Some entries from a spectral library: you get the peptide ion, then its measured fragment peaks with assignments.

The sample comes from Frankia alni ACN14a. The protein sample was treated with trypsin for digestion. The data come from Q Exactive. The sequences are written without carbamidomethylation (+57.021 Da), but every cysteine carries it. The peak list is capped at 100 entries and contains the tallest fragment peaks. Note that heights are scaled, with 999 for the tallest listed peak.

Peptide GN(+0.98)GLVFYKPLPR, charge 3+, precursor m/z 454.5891
101.072 31
110.072 73
119.049 34
120.081 316 immonium F
127.050 118
129.102 593
136.076 999 immonium Y
143.118 83 internal GL-CO
145.061 61 a2
147.044 79
147.113 64
166.061 64
169.061 32
171.113 48 internal GL
173.056 259 b2
175.119 126 y1
181.097 306
183.150 91 internal PL-CO
184.072 32
185.165 72 internal LV-CO
187.071 15
199.180 47
202.085 17 a3
207.124 48
211.145 57 internal PL
213.159 43 internal LV
215.530 27
219.149 123 internal VF-CO
226.155 103 internal KP
230.077 41 b3
233.165 34
235.119 324
240.134 80
241.118 28
241.658 32 y4(2+)
244.166 541
247.144 123 internal VF
251.150 46
255.146 77 y2-NH3
258.076 39
258.145 31
268.165 18
270.182 91 internal GLV
272.172 101 y2
275.102 52
279.144 15
283.144 105 internal FY-CO
286.140 42 internal N(+0.98)GL
288.133 16
288.203 47
292.129 106
292.166 140 internal YK
297.156 237
305.705 99 y5(2+)
311.139 16 internal FY
315.167 101
325.150 35 b4-H2O
336.166 39
346.151 17
348.203 36
357.253 16
359.241 59
360.239 18
385.257 28 y3
387.237 36 y6(2+)
401.220 17
405.223 34
414.235 17
460.289 250
460.772 277 y7(2+)
461.280 171
462.295 17
482.309 895 y4
486.305 72
491.296 33
510.306 269 y8(2+)
534.835 39
535.333 45
564.312 16
566.846 51 y9(2+)
573.374 78
587.360 37
590.350 16
590.851 17
595.358 142 y10(2+)
610.403 192 y5
615.363 52
664.441 18
679.359 46
680.361 58
721.458 110
726.396 34
728.448 31
773.466 260 y6
793.443 18
825.499 31
834.542 99
920.533 167 y7
922.531 17
936.529 17
How sure: 98%

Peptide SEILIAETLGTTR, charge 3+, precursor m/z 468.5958
102.055 130 immonium E
104.053 34
110.072 38
112.087 18 immonium R-NH3
113.072 30
115.975 20
120.066 26
120.081 69
126.055 50
129.103 21
130.065 25
134.993 19
136.076 57
143.118 33 internal LG-CO
154.050 70
157.134 53 internal IA-CO
158.093 49 y1-NH3
160.043 74
161.074 23
171.077 69
171.113 21 internal LG
173.093 31 internal AE-CO
175.119 182 y1
185.092 28 internal TT-H2O
185.128 69 internal IA
187.108 22
187.144 140 internal TL-CO
189.087 282 a2
192.999 31
197.129 25 internal TL-H2O
199.180 235 internal IL-CO
201.088 63 internal AE
201.123 50
203.103 32 internal TT
210.025 154
213.087 19
215.139 48 internal TL
217.082 353 b2
221.114 24
224.994 202
225.975 40
226.001 38
226.990 74
227.175 192 internal IL
242.113 21
243.005 28
259.140 51 y2-NH3
265.159 22 y5-H2O(2+)
273.969 39
276.167 41 y2
284.124 46 internal AET-H2O
298.213 25 internal LIA
302.134 24 internal AET
302.172 22 a3
312.153 41 b3-H2O
314.171 27 internal IAE
330.166 312 b3
340.258 26 internal ILI
377.214 97 y3
390.210 28
397.207 29
399.200 21
401.204 26 internal ETLG
415.255 24 a4
416.221 94 y4-H2O
417.211 50 y4-NH3
425.241 53 b4-H2O
434.236 999 y4
443.250 211 b4
487.297 51
496.277 22
510.291 24
514.289 58
528.334 20
529.312 28 y5-H2O
538.323 20 b5-H2O
546.611 21
547.320 273 y5
556.334 67 b5
599.314 29
600.383 27
601.385 30
609.356 19 b6-H2O
610.349 27
627.370 37 b6
630.356 27 y6-H2O
643.333 25
648.367 178 y6
670.353 28
671.358 36
729.457 20
756.413 18 b7
759.400 61 y7-H2O
777.409 72 y7
802.396 27
812.430 21
830.437 138 y8-H2O
848.447 93 y8
943.519 46 y9-H2O
961.530 44 y9
How sure: 99%

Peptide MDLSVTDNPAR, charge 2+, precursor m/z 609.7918
86.097 999 immonium L/I
101.071 191
102.056 77
104.053 734 immonium M
110.072 159
112.087 43 immonium R-NH3
115.087 90
120.081 103
129.066 44
129.103 205
130.086 79
136.076 121
143.082 74
143.118 57
147.113 144
149.074 235
157.134 36
158.093 39 y1-NH3
159.113 40
166.087 44
167.055 43
171.113 41
173.128 45 internal LS-CO
174.059 57
175.119 316 y1
186.087 42
197.128 42
199.181 159
201.070 95
201.123 194 internal LS
207.113 38
215.139 44
219.080 151 a2
221.085 52
227.176 118
229.119 49 internal DL
239.095 194
242.151 72
243.081 113
246.156 63 y2
247.075 615 b2
251.150 42
257.160 84
258.109 36
258.145 143
260.107 220
266.126 52
275.171 89
277.119 46
285.010 79
298.140 67
299.062 158
326.181 76 y3-NH3
343.208 123 y3
355.070 738
360.158 111 b3
369.140 42
371.192 39
373.080 36
374.216 80
388.164 40
388.257 100
415.035 62
415.164 40
418.996 60
429.180 135 b4-H2O
447.189 60 b4
457.252 340 y4
459.293 102
471.758 43
485.206 36
487.301 128
511.264 41
527.276 43
535.789 77
556.245 39
572.281 137 y5
573.277 42
587.972 54
588.308 75
588.640 56
590.335 149
616.344 124
673.327 613 y6
683.350 50
703.420 106
729.423 44
742.385 48
742.715 41
766.063 39
766.402 54
772.395 321 y7
830.353 61
832.467 95
859.428 556 y8
943.487 106
960.518 152
972.509 178 y9
1071.548 56
1087.543 117 y10
How sure: 99%

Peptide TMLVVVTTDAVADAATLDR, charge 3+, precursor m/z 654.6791
143.082 57 internal AA
143.118 77 internal AV-CO
157.097 320
159.077 82 internal DA-CO
159.092 46
161.092 102
171.077 107
171.113 68 internal AV
171.149 91 internal VV-CO
173.129 165 internal VT-CO
175.119 422 y1
185.092 72
185.165 106 internal LV-CO
187.072 118 internal DA
189.087 53 internal TD-CO
197.128 42 internal TL-H2O
199.144 92 internal VV
199.181 41
201.124 165 internal VT
203.122 60
205.101 453 a2
213.160 114 internal LV
215.139 53 internal TL
217.082 53 internal TD
231.117 122
233.095 562 b2
235.121 87
242.114 86
242.149 91 internal AVA
243.134 42
258.109 64 internal ADA
272.172 58
273.119 58 y2-NH3
286.139 67 internal DAV
288.118 76 internal TDA
290.147 93 y2
300.120 68 internal TTD-H2O
312.228 71 internal LVV
318.131 98 internal TTD
330.183 49
346.180 407 b3
356.146 44
388.219 50
389.167 65 internal TTDA
400.228 44
402.244 49
403.231 127 y3
405.232 50
417.196 45 internal VTTD
417.254 62 a4
445.247 249 b4
480.764 50
488.236 85
489.271 72
489.770 102
504.278 373 y4
526.308 76 b5-H2O
544.317 256 b5
555.364 196
557.298 42
560.269 43
569.292 55
575.315 442 y5
587.300 80
628.350 58
629.328 51 y6-NH3
632.302 46
642.370 45
643.386 176 b6
645.372 40
646.353 567 y6
656.377 68
668.446 41
743.407 97
744.433 92 b7
751.457 48
761.380 687 y7
767.901 62
769.503 106
799.450 42
814.404 78 y8-H2O
816.428 50
832.416 999 y8
852.487 43
882.582 140
883.596 55
888.007 61
914.463 48 y9-NH3
931.488 243 y9
960.510 70 b9
977.539 98
978.528 119
995.675 80
1002.523 105 y10
1031.545 66 b10
1080.575 52
1117.548 90 y11
1132.713 41
1218.598 64 y12
1319.639 55 y13
How sure: 99%